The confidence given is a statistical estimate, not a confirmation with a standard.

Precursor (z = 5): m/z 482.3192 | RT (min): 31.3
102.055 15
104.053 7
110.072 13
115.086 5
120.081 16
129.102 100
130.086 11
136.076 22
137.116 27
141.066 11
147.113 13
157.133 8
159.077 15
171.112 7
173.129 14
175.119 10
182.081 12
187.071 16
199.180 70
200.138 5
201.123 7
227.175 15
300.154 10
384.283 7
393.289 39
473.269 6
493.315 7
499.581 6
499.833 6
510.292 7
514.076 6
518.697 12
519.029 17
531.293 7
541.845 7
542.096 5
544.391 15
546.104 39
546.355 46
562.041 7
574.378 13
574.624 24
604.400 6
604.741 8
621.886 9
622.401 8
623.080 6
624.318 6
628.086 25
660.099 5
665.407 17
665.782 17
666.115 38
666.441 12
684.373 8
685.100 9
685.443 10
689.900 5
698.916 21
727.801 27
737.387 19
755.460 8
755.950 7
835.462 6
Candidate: LIGELAKEIRKKKDLKIRKK (high)
Modifications: none; Chemical formula: C109H203N33O27; Precursor mass error: +2.9 ppm; Intensity explained: 43%; Protein match: Protein S100-A13 (S100A13, Q99584); Protein's organism: Homo sapiens; Measured neutral mass: 2406.560 Da; Stretches of unproven order: G3-E4, A6-E8, I9-D14, L15-K16, I17-K19
Ions assigned:
147.11 y1+
544.39 y4+
393.29 y6++
518.70 y12+++
628.09 y15+++
665.78 y16+++
727.80 y18+++
227.18 b2+
129.10 y1-H2O+
130.09 y1-NH3+
199.18 a2+
300.15 int. IGE
102.06 imm. E
519.03 y12+++ isotope
666.12 y16+++ isotope

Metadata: The biological material was derived from Homo sapiens. The sample: material: cell lysate; method: SILAC, Q Exactive; silac pair: MCF-10A vs MCF-7. For digestion, trypsin was used. Tandem mass spectra were obtained by HCD.